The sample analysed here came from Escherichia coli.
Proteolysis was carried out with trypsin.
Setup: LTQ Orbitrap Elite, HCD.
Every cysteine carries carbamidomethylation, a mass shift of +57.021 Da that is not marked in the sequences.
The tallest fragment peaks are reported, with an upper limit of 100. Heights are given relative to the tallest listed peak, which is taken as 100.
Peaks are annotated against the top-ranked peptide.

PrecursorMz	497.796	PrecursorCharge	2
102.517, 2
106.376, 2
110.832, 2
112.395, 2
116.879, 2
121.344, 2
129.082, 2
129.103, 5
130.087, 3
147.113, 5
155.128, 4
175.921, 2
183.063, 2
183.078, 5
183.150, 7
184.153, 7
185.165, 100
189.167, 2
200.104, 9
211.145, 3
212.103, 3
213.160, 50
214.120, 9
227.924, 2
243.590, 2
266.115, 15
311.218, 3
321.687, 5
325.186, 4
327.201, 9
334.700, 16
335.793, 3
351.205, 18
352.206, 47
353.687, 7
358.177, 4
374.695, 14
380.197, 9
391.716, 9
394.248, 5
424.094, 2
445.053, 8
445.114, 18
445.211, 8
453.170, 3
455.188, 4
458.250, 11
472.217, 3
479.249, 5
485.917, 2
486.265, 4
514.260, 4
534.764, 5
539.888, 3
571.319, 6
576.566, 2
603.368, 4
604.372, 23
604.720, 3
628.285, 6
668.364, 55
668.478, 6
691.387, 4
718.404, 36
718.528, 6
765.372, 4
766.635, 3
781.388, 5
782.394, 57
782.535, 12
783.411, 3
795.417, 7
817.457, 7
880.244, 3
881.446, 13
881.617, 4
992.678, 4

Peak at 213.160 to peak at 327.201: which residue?
Taking the difference yields 114.041, in agreement with asparagine (N), residue mass 114.043.

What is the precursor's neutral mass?
M = (m/z − 1.00728) × 2 = 993.577 Da.

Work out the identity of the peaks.
y1 at 155.128 | a2 at 185.165 | b2 at 213.160 | y3 at 311.218 | NPI internal at 325.186 | b3 at 327.201 | y6++ at 334.700 | PIM(ox) internal at 358.177 | y7++ at 391.716 | y4-CH4SO at 394.248 | y4 at 458.250 | NPIM(ox) internal at 472.217 | PIM(ox)GV internal at 514.260 | y5 at 571.319 | y6 at 668.364

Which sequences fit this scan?
IVNPIM(ox)GVK(+8) (confidence 0.99)